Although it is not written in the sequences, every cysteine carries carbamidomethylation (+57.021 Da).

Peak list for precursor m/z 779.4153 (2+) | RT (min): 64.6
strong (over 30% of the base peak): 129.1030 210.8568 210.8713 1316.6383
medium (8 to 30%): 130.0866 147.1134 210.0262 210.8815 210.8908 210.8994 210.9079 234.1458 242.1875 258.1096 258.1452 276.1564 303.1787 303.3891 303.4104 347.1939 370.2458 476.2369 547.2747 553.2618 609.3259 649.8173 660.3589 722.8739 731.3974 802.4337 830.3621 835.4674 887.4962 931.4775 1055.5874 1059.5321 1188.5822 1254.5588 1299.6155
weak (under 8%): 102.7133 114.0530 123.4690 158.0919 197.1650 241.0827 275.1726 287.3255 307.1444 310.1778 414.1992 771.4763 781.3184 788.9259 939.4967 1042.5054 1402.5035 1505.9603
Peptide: LKQEQEAALAEAEK 99%
PTMs: none; Molecular formula: C66H112N18O25; Calculated mass: 1556.8046 Da; Bond coverage: 13 of 13; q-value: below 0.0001; Protein match: LP03547p (Srlp, Q9VG69); Position in protein: 331-344; Precursor neutral mass: 1556.816 Da
Assigned peaks: y_1-H2O = 129.1030; y_1-NH3 = 130.0866; y_1 = 147.1134; b_2 = 242.1875; internal-QE = 258.1096; y_2-H2O = 258.1452; y_2 = 276.1564; y_3 = 347.1939; b_3 = 370.2458; y_4 = 476.2369; y_5 = 547.2747; y_12-H2O 2+ = 649.8173; y_6 = 660.3589; y_13 2+ = 722.8739; y_7 = 731.3974; y_8 = 802.4337; y_9 = 931.4775; y_10-NH3 = 1042.5054; y_10 = 1059.5321; y_11 = 1188.5822; y_12-NH3 = 1299.6155; y_12 = 1316.6383

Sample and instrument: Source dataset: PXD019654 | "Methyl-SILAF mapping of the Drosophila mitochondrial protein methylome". Organism: Drosophila melanogaster. Protease: trypsin. Note that fragmentation was by HCD.